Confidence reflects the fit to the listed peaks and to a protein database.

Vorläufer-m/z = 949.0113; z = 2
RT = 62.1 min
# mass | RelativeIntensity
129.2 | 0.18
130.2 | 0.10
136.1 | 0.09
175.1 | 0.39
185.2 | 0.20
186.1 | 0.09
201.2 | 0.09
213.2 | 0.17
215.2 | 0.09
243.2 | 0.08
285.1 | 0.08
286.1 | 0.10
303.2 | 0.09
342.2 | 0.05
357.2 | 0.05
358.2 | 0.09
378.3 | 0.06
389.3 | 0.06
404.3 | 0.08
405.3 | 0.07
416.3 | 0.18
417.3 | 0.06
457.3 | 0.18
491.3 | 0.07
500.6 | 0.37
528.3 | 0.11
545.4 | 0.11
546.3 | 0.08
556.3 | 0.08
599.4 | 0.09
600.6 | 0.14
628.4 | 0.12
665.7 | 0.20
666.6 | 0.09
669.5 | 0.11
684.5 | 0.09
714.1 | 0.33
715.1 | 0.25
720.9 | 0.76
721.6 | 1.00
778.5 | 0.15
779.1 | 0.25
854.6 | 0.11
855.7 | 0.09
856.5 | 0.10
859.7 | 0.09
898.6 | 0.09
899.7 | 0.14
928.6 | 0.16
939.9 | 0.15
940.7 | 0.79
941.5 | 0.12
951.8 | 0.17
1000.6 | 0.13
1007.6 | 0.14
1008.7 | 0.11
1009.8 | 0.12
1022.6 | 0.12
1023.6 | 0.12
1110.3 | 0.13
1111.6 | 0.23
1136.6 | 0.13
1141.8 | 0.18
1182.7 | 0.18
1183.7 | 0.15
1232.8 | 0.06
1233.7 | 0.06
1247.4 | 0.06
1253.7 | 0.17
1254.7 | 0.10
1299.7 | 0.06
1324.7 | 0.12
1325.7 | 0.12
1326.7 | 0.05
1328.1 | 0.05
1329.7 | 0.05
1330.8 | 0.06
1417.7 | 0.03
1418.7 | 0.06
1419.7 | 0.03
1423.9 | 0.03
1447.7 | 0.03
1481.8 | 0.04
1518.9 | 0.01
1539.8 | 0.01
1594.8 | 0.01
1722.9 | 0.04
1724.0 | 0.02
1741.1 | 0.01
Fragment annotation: 175.1 -> y1 +R, 303.2 -> y2 +Q, 416.3 -> y3 +L, 545.4 -> y4 +E, 500.6 -> y8++, 600.6 -> y10++ +AE, 720.9 -> y13++ +VAA, 778.5 -> y14++ +D, 899.7 -> y16++ +LE, 213.2 -> b2 +VL, 342.2 -> b3 +E, 457.3 -> b4 +D, 556.3 -> b5 +V, 898.6 -> b9, 1481.8 -> b14, 1594.8 -> b15 +L, 1722.9 -> b16 +Q, 285.1 -> y2-H2O, 286.1 -> y2-NH3, 684.5 -> y5-NH3, 491.3 -> y8-H2O++, 1111.6 -> y9-NH3, 1182.7 -> y10-NH3, 1253.7 -> y11-NH3, 1423.9 -> y13-NH3, 185.2 -> a2, 599.4 -> a6, 528.3 -> a5 or y4-NH3, 1324.7 -> y12-NH3 or a13, 939.9 -> precursor-H2O++, 417.3 -> y3 isotope, 1183.7 -> y10-NH3 isotope, 1254.7 -> y11-NH3 isotope, 1724.0 -> b16 isotope
Possible sequences:
  VLEDVAAAEQGLRELQR: secure
Modifications: none
Formula: C80H137N25O28
Theoretical neutral mass: 1896.0065 Da
Precursor mass error: +0.8 ppm
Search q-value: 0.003
Protein match: Death-associated protein kinase 3 (Dapk3, O54784)
Species: Mus musculus

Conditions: Sample source (organism): Mus musculus. Digestion enzyme: trypsin. The fragmentation method was HCD, and the measurements were made on Orbitrap Fusion. Fragment masses are of low resolution, good to about 0.5 m/z.